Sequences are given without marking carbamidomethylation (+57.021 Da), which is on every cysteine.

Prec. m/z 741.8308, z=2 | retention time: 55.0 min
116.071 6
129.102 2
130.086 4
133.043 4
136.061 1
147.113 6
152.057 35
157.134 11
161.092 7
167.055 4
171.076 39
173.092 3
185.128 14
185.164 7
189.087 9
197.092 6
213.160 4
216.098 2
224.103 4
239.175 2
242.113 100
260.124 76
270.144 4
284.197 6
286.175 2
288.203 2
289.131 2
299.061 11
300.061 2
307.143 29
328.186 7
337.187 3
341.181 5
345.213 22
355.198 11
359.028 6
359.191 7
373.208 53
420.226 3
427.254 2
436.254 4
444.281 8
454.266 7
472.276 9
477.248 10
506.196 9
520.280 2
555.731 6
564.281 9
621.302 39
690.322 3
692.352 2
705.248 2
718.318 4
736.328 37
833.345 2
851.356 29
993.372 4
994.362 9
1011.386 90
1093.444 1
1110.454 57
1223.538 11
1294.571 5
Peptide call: STALVCDN[+0.9840]GSGLCK
Confidence: 0.99
PTMs: deamidation on N8
Elemental formula: C58H99N17O24S2
Precursor mass error: -1.3 ppm
Matched intensity: 86%
Backbone bonds with an ion: 12 of 13
From protein: Actin, aortic smooth muscle (ACTA2, P62736)
Residues: 7-20
Organism: Homo sapiens
Observed mass: 1481.647 Da
Peak annotations: 147.113 [y1], 307.143 [y2], 420.226 [y3], 477.248 [y4], 564.281 [y5], 621.302 [y6], 736.328 [y7], 851.356 [y8], 1011.386 [y9], 506.196 [y9++], 1110.454 [y10], 555.731 [y10++], 1223.538 [y11], 1294.571 [y12], 189.087 [b2], 260.124 [b3], 373.208 [b4], 472.276 [b5], 129.102 [y1-H2O], 130.086 [y1-NH3], 289.131 [y2-H2O], 718.318 [y7-H2O], 833.345 [y8-H2O], 993.372 [y9-H2O], 994.362 [y9-NH3], 171.076 [b2-H2O], 242.113 [b3-H2O], 355.198 [b4-H2O], 454.266 [b5-H2O], 161.092 [a2], 345.213 [a4], 444.281 [a5], 157.134 [int. AL-CO], 173.092 [int. TA], 185.128 [int. AL], 185.164 [int. LV-CO], 213.160 [int. LV], 284.197 [int. ALV], 286.175 [int. TAL], 133.043 [immonium C(cam)]

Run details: The material is from Homo sapiens. Sample details: method: Q Exactive. The experiment used HCD for fragmentation.